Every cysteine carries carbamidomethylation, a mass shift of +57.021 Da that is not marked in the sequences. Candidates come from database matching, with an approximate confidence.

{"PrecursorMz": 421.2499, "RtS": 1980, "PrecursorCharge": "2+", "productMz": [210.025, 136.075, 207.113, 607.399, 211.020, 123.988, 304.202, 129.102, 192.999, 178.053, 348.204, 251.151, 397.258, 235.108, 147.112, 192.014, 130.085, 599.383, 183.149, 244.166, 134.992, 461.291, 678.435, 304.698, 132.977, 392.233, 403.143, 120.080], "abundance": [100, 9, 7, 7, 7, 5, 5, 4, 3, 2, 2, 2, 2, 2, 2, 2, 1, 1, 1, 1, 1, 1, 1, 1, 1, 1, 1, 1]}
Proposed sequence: SFPIHLK - 75%
Neutral mass: 840.485 Da
Interpreted peaks:
ion	m/z
F immonium	120.080
y1-H2O	129.102
y1-NH3	130.085
y1	147.112
a2	207.113
b2	235.108
y5^2+	304.202
b6^2+	348.204
y3	397.258
y5	607.399

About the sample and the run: The sample analysed here came from Homo sapiens. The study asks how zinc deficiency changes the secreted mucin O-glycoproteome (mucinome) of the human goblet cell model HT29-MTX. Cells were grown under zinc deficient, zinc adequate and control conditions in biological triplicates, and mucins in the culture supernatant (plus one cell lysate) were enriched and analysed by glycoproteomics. Protein digestion was performed with trypsin. Instrument and fragmentation method: Orbitrap Eclipse, HCD.